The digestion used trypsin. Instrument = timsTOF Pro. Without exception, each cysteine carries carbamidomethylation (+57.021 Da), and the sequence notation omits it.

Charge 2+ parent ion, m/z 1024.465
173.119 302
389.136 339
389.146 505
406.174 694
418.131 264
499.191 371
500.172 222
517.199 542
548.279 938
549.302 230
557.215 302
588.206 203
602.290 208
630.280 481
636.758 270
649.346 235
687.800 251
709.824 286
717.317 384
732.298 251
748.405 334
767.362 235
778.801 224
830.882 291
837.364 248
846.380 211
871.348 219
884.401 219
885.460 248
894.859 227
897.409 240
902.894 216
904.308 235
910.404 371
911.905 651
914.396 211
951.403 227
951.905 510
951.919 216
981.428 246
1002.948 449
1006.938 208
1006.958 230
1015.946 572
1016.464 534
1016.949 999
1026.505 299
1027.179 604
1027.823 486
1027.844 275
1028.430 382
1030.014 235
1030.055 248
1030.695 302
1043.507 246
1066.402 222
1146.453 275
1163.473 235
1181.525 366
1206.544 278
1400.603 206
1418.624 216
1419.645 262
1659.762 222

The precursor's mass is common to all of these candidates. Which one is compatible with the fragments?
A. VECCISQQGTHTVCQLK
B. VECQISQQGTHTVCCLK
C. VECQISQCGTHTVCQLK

Option C, VECQISQCGTHTVCQLK. A count of matched b and y ions gives 9 for A, 11 for B and 15 for C.

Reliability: firm
Fragment matches: 548.279 y4 | 748.405 y6 | 885.460 y7 | 1043.507 y9 | 602.290 y10++ | 1418.624 y12 | 709.824 y12++ | 1659.762 y14 | 910.404 y15++ | 389.146 b3 | 517.199 b4 | 630.280 b5 | 717.317 b6 | 1163.473 b10 | 894.859 b15++ | 951.403 b16++ | 1026.505 y9-NH3 | 1400.603 y12-H2O | 499.191 b4-H2O | 500.172 b4-NH3 | 1146.453 b10-NH3 | 1015.946 parent-NH3++ | 418.131 int ECQ | 951.905 b16++ isotope